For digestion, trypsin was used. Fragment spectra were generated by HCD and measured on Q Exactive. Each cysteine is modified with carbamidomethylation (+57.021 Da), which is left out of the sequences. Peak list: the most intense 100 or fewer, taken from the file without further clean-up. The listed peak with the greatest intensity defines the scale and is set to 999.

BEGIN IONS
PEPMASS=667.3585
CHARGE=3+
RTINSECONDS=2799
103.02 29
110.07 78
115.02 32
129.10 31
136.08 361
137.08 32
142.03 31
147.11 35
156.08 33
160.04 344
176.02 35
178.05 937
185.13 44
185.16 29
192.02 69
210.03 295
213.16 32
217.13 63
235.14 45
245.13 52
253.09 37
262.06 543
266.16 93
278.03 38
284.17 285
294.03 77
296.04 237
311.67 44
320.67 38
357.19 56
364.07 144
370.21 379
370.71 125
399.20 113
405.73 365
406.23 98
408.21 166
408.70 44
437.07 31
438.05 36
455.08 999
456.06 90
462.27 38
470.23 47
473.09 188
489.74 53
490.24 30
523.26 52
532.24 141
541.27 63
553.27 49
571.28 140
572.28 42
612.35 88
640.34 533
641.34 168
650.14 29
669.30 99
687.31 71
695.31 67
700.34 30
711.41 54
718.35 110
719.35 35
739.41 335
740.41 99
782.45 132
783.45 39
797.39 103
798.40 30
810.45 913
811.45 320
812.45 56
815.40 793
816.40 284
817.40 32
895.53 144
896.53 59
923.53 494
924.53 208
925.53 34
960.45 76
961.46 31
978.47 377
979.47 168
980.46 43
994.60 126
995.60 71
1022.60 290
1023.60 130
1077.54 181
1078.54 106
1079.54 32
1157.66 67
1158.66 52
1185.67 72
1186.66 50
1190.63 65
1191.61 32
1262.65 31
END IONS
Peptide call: RAEPSVVAIVYPFTADHK
Probability: 0.99
Other possibilities: -
PTMs: none
Calculated mass: 1999.0527 Da
Backbone bonds with an ion: 14 of 17
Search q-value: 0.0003
Neutral mass: 1999.054 Da
Residues the ladder does not order: R1-E3, P4-S5
Annotation:
147.11,y1
284.17,y2
399.20,y3
470.23,y4
571.28,y5
718.35,y6
815.40,y7
408.21,y7++
978.47,y8
489.74,y8++
1077.54,y9
1190.63,y10
357.19,b3
541.27,b5
640.34,b6
320.67,b6++
739.41,b7
370.21,b7++
810.45,b8
405.73,b8++
923.53,b9
462.27,b9++
1022.60,b10
129.10,y1-H2O
266.16,y2-H2O
553.27,y5-H2O
700.34,y6-H2O
797.39,y7-H2O
960.45,y8-H2O
523.26,b5-H2O
311.67,b6-H2O++
612.35,a6
782.45,a8
895.53,a9
994.60,a10
185.13,internal AI
185.16,internal IV-CO
213.16,internal IV
217.13,internal PF-CO
245.13,internal PF
253.09,internal DH
532.24,internal PFTAD
669.30,internal PFTADH
110.07,H immonium
136.08,Y immonium
137.08,Y immonium 13C
370.71,b7++ 13C
406.23,b8++ 13C
408.70,y7++ 13C
490.24,y8++ 13C
641.34,b6 13C
719.35,y6 13C
740.41,b7 13C
783.45,a8 13C
798.40,y7-H2O 13C
811.45,b8 13C
812.45,b8 13C2
816.40,y7 13C
817.40,y7 13C2
896.53,a9 13C
924.53,b9 13C
961.46,y8-H2O 13C
979.47,y8 13C
995.60,a10 13C
1023.60,b10 13C
1078.54,y9 13C
1079.54,y9 13C2